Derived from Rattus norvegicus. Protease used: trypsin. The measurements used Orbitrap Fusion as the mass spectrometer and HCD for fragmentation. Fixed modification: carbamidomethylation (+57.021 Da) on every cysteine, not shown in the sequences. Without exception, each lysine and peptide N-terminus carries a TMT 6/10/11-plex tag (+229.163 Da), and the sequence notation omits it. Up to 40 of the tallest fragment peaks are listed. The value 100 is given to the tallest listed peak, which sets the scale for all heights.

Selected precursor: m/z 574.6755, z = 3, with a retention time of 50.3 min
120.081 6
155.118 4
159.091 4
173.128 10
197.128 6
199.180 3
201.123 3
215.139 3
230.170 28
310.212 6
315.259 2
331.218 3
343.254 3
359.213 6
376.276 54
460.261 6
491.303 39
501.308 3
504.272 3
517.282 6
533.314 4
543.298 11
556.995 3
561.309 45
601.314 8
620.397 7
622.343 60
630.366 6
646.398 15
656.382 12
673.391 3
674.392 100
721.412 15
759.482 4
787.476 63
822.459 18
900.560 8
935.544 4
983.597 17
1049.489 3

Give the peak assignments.
376.276 y(1), 491.303 y(2), 622.343 y(3), 721.412 y(4), 822.459 y(5), 935.544 y(6), 359.213 b(1), 460.261 b(2), 561.309 b(3), 674.392 b(4), 787.476 b(5), 900.560 b(6), 543.298 b(3)-H2O, 656.382 b(4)-H2O, 983.597 b(7)-H2O, 331.218 a(1), 533.314 a(3), 646.398 a(4), 759.482 a(5), 173.128 TV-CO internal, 197.128 TI-H2O internal, 201.123 TV internal, 215.139 TI internal, 230.170 tag ion

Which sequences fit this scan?
  ETTIIITVMDK - high, 99%